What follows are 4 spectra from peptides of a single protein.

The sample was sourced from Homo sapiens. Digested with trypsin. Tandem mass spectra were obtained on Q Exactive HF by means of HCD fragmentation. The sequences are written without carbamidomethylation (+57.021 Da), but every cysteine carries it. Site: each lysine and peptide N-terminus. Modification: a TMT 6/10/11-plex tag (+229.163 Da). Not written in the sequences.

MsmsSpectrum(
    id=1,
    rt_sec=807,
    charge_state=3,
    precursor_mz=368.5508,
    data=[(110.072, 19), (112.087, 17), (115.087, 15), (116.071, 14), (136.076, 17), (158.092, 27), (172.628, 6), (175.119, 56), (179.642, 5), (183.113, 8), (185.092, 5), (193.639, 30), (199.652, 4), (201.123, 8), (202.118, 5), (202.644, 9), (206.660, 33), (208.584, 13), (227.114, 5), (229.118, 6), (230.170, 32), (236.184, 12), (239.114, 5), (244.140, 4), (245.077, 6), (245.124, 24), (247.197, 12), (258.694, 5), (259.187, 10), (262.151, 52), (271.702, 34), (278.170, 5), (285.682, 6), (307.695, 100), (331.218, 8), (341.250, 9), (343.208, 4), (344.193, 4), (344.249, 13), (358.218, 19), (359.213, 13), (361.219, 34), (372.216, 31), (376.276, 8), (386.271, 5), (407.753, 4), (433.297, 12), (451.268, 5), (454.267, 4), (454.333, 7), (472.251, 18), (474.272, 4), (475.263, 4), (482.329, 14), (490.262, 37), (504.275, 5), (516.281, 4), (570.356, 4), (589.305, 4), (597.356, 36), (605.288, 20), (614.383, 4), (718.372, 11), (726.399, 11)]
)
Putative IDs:
1. RLDEVSR (99%)
Matched peaks: 112.087 is immonium R-NH3, 158.092 is y1-NH3, 175.119 is y1, 193.639 is b1^2+, 201.123 is LD-CO internal, 229.118 is LD internal, 230.170 is intact tag, 244.140 is y2-H2O, 245.077 is DE internal, 245.124 is y2-NH3, 262.151 is y2, 307.695 is b3^2+, 343.208 is y3-H2O, 344.193 is y3-NH3, 361.219 is y3, 372.216 is b4^2+, 386.271 is b1, 472.251 is y4-H2O, 482.329 is b2-NH3, 490.262 is y4, 597.356 is b3-NH3, 605.288 is y5, 614.383 is b3, 718.372 is y6, 726.399 is b4-NH3

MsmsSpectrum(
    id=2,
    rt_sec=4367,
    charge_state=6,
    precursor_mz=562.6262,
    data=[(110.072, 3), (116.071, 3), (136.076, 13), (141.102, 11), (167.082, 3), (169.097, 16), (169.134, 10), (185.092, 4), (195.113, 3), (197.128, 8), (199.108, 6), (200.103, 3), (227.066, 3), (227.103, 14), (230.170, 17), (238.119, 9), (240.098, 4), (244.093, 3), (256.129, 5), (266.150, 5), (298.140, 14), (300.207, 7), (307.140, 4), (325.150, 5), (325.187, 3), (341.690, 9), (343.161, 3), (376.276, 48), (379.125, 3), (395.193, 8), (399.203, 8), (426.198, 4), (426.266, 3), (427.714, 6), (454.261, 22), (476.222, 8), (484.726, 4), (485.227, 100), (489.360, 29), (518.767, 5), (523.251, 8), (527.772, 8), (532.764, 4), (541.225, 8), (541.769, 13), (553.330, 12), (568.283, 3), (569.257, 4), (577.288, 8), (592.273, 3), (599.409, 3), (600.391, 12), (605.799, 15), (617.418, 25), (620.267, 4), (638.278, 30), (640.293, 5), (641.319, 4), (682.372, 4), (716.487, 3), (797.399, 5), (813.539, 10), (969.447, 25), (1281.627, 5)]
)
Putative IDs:
1. SHVEDGDIAGAPASSPEAPPAEQDPVQLK (99%)
Matched peaks: 110.072 is immonium H, 141.102 is AP-CO internal, 167.082 is SP-H2O internal, 169.097 is AP internal, 169.134 is PV-CO internal, 185.092 is SP internal, 195.113 is PP internal, 197.128 is PV internal, 199.108 is PE-CO internal, 200.103 is AGA internal, 227.103 is PE internal, 230.170 is intact tag, 238.119 is PAS-H2O internal, 244.093 is QD internal, 256.129 is PAS internal, 266.150 is APP internal, 298.140 is PEA internal, 325.187 is PVQ internal, 341.690 is b4^2+, 343.161 is PASS internal, 376.276 is y1, 395.193 is PEAP internal, 399.203 is b5^2+, 426.198 is PAEQ internal, 426.266 is a2, 427.714 is b6^2+, 454.261 is b2, 476.222 is b7-H2O^2+, 485.227 is b7^2+, 489.360 is y2, 523.251 is PPAEQ internal, 532.764 is b8-H2O^2+, 541.225 is PAEQD internal, 541.769 is b8^2+, 553.330 is b3, 568.283 is b9-H2O^2+, 569.257 is PASSPE internal, 577.288 is b9^2+, 599.409 is y3-H2O, 600.391 is y3-NH3, 605.799 is b10^2+, 617.418 is y3, 638.278 is PPAEQD internal, 641.319 is b11^2+, 682.372 is b4, 716.487 is y4, 797.399 is b5, 813.539 is y5, 969.447 is b7, 1281.627 is b11

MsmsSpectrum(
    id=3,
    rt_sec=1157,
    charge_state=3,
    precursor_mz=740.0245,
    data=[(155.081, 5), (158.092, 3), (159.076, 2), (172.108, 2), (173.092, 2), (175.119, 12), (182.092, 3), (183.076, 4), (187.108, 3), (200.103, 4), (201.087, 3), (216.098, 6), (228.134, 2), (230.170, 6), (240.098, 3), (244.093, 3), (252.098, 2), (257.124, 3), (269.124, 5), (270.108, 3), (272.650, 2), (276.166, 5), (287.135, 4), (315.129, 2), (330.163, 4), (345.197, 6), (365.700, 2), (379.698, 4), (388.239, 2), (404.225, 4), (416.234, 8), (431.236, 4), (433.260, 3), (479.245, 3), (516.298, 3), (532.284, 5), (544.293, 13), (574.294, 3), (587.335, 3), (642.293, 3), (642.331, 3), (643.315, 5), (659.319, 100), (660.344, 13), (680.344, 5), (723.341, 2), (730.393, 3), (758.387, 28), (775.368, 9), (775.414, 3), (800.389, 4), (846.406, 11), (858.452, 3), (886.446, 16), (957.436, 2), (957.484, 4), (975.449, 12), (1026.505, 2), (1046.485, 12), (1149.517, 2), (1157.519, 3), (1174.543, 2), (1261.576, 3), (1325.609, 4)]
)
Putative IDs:
1. DAQDVQASQAEADQQQTR (99%)
Matched peaks: 158.092 is y1-NH3, 159.076 is AS internal, 172.108 is AQ-CO internal, 173.092 is AE-CO internal, 175.119 is y1, 183.076 is AE-H2O internal, 200.103 is AQ internal, 201.087 is AE internal, 216.098 is SQ internal, 228.134 is VQ internal, 230.170 is intact tag, 244.093 is QD internal, 257.124 is QQ internal, 269.124 is QAS-H2O internal, 276.166 is y2, 287.135 is QAS internal, 315.129 is AQD internal, 345.197 is b1, 388.239 is a2, 404.225 is y3, 416.234 is b2, 516.298 is a3, 532.284 is y4, 544.293 is b3, 642.293 is b4-NH3, 642.331 is y5-H2O, 643.315 is y5-NH3, 659.319 is b4, 660.344 is y5, 730.393 is a5, 758.387 is b5, 775.368 is y6, 846.406 is y7, 858.452 is a6, 886.446 is b6, 957.436 is y8-H2O, 957.484 is b7, 975.449 is y8, 1026.505 is b8-H2O, 1046.485 is y9, 1157.519 is y10-NH3, 1174.543 is y10, 1261.576 is y11
Looks chimeric with: TYGEPESAGPSR [z=2] - 574.294 is y6, 680.344 is b4, 800.389 is y8, 1149.517 is y11

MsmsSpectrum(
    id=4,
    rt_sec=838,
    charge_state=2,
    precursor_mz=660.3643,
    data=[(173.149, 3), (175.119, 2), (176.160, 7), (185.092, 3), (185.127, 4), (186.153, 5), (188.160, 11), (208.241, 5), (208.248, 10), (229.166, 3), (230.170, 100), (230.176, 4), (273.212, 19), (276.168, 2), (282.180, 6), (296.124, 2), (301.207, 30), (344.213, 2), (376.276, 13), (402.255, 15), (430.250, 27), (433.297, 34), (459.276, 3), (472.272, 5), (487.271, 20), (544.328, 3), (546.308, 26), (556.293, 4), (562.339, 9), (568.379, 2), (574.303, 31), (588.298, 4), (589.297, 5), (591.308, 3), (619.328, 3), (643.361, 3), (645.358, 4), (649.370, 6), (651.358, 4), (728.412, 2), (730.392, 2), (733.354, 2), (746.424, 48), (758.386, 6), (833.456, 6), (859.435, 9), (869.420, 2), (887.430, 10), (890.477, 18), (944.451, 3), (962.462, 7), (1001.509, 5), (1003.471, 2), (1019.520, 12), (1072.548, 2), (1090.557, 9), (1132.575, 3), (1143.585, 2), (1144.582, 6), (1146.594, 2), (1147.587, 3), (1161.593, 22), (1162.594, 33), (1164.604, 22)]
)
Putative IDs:
1. AEGSPSEGK (99%)
Matched peaks: 185.092 is SP internal, 230.170 is intact tag, 273.212 is a1, 301.207 is b1, 376.276 is y1, 402.255 is a2, 430.250 is b2, 433.297 is y2, 459.276 is a3, 487.271 is b3, 544.328 is y3-H2O, 546.308 is a4, 556.293 is b4-H2O, 562.339 is y3, 574.303 is b4, 649.370 is y4, 651.358 is prec-H2O^2+, 728.412 is y5-H2O, 730.392 is a6, 746.424 is y5, 758.386 is b6, 833.456 is y6, 859.435 is a7, 869.420 is b7-H2O, 887.430 is b7, 890.477 is y7, 944.451 is b8, 1001.509 is y8-H2O, 1019.520 is y8

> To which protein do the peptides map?
Ribosome-binding protein 1 (RRBP1, Q9P2E9).

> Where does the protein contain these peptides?
AEGSPSEGK (570-578), RLDEVSR (883-889), DAQDVQASQAEADQQQTR (971-988), SHVEDGDIAGAPASSPEAPPAEQDPVQLK (1263-1291).

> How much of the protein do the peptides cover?
63 of 1410 residues (4%).